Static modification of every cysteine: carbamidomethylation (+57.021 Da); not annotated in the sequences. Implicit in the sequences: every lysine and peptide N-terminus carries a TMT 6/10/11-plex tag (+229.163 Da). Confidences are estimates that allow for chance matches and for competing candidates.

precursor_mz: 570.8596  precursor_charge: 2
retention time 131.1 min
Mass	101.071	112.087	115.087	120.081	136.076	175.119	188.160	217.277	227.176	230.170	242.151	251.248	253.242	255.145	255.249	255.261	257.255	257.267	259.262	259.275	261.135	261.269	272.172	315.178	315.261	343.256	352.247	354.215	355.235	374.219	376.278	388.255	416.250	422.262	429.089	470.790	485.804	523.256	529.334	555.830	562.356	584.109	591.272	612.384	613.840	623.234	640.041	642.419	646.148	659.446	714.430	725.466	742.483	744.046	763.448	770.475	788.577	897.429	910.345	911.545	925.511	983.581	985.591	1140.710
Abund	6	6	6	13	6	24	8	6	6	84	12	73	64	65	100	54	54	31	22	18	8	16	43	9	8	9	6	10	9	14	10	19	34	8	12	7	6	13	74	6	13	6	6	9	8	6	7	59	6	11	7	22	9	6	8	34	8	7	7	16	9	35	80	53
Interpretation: WLIQVPR - 0.99
Modifications: only the fixed ones
Monoisotopic mass: 1139.7018 Da
Precursor mass error: +2.5 ppm
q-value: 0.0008
Residues whose order the peaks leave open: none
What each peak is:
175.12 → y1
272.17 → y2
612.38 → y5
725.47 → y6
416.25 → b1
529.33 → b2
642.42 → b3
770.48 → b4
255.15 → y2-NH3
354.22 → y3-NH3
388.26 → a1
742.48 → a4
1140.71 → prec
355.24 → internal LIQ
101.07 → Q immonium
112.09 → R-NH3 immonium
230.17 → whole tag

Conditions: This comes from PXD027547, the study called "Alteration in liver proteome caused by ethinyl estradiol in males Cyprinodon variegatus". Species of origin: Cyprinodon variegatus. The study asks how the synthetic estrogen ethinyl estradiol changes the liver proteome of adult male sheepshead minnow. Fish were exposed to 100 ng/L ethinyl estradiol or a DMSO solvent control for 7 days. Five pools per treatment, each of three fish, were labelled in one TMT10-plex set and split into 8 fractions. Sample conditions: run type: fraction series; material: liver; sex: male; TMT mix: 5 ethinyl estradiol 100 ng/L pools and 5 solvent control (DMSO) pools; time: 7 days exposure. Proteins were digested with trypsin. These spectra were measured on LTQ Orbitrap Elite.